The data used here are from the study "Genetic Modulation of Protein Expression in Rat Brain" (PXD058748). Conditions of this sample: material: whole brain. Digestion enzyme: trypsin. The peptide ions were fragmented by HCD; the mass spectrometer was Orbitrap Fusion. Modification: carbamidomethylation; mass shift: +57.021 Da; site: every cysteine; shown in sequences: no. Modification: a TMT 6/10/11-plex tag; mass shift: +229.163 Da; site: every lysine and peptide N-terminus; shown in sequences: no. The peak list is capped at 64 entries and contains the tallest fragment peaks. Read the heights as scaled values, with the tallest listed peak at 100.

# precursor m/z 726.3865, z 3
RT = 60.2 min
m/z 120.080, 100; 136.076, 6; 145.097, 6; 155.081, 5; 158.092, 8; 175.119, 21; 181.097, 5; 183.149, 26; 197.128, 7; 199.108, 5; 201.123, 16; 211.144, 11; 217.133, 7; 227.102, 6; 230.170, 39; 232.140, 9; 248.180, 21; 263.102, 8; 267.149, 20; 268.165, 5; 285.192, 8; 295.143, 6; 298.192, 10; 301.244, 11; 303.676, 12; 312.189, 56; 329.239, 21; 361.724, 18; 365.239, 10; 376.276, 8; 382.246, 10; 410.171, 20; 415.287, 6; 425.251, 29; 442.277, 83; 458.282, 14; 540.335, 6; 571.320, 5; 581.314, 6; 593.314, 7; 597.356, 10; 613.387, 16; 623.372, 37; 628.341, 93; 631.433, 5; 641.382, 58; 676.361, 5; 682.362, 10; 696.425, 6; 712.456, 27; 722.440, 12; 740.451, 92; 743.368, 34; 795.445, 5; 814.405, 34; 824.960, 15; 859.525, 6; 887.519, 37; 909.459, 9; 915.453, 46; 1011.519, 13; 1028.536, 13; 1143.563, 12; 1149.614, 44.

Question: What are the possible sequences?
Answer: VNPTVFFDITADGEPLGR
Chance of being right: 0.99

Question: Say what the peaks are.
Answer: 175.119 y1+; 232.140 y2+; 442.277 y4+; 571.320 y5+; 628.341 y6+; 743.368 y7+; 814.405 y8+; 915.453 y9+; 1028.536 y10+; 1143.563 y11+; 329.239 b1+; 540.335 b3+; 641.382 b4+; 740.451 b5+; 887.519 b6+; 1149.614 b8+; 158.092 y1-NH3+; 425.251 y4-NH3+; 1011.519 y10-NH3+; 623.372 b4-H2O+; 722.440 b5-H2O+; 301.244 a1+; 415.287 a2+; 613.387 a4+; 712.456 a5+; 859.525 a6+; 181.097 int(PT-H2O); 183.149 int(PL-CO); 199.108 int(PT); 201.123 int(TV); 211.144 int(PL); 227.102 int(EP); 263.102 int(FD); 267.149 int(FF-CO); 268.165 int(PLG); 295.143 int(FF); 410.171 int(FFD); 120.080 imm F; 230.170 intact tag

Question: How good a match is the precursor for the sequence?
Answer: With a calculated m/z of 726.3862, the error comes to +0.4 ppm.

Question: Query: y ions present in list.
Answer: y1, y2, y4, y5, y6, y7, y8, y9, y10 and y11.